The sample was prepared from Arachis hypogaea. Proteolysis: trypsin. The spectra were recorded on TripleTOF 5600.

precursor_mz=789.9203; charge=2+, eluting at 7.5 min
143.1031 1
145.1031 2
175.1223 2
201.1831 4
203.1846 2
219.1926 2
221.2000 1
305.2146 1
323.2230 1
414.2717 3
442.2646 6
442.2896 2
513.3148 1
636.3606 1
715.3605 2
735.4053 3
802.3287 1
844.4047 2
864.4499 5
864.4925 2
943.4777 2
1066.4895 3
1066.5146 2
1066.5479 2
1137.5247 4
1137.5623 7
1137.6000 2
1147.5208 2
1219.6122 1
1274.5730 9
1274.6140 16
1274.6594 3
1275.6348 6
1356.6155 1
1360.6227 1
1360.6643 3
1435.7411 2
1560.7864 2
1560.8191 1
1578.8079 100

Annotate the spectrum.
{"y1+": 175.1223, "y6+": 735.4053, "y7+": 864.4499, "y9+": 1066.5146, "y10+": 1137.5623, "b1+": 442.2646, "b2+": 513.3148, "b4+": 715.3605, "b5+": 844.4047, "b6+": 943.4777, "b8+": 1219.6122, "a1+": 414.2717, "parent+": 1578.8079}

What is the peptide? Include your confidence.
(+304.21)-HASDEVYLGQR
Match confidence: 0.99

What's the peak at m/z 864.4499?
The ion at m/z 864.4499 is y7+, corresponding to the last 7 residues (EVYLGQR), charge 1+.